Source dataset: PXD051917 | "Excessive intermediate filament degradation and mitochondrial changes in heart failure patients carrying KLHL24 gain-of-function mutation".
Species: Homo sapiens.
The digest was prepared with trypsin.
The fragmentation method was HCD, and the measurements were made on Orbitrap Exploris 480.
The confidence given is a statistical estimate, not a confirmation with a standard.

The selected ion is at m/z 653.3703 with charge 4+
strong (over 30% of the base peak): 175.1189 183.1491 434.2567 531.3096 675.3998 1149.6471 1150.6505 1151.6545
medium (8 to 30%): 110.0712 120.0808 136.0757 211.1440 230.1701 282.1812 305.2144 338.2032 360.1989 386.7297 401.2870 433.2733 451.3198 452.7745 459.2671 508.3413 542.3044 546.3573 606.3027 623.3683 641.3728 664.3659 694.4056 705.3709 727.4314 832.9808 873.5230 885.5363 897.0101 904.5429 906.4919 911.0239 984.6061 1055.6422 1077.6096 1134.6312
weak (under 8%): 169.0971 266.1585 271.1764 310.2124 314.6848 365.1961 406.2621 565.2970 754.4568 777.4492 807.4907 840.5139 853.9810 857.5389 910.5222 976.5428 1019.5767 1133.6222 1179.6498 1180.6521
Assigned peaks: 175.1189 (y1 +R) | 360.1989 (y3 +GQ) | 459.2671 (y4 +V) | 606.3027 (y5 +M(ox)) | 705.3709 (y6 +V) | 434.2567 (b1 +(tmtpro)-E) | 531.3096 (b2 +P) | 727.4314 (b4 +PV) | 840.5139 (b5 +L) | 832.9808 (b12++) | 897.0101 (b13++ +Q) | 542.3044 (y5-CH4SO) | 641.3728 (y6-CH4SO) | 754.4568 (y7-CH4SO) | 406.2621 (a1) | 310.2124 (int. PVL) | 305.2144 (cleaved tag)
Hits:
1) (tmtpro)-EPPVLITRPLEDQLVM(ox)VGQR [very high]
Modifications: a TMTpro tag on the N-terminus and oxidation on M16; Chemical formula: C109[13C]7H197N29[15N]2O34S; Calculated mass: 2609.4535 Da; Matched intensity: 28%; Cleavages seen: 11 of 19; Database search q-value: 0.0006; From protein: Myosin-binding protein C, cardiac-type (MYBPC3, Q14896); Location: 451-470; Species: Homo sapiens; Precursor neutral mass: 2609.452 Da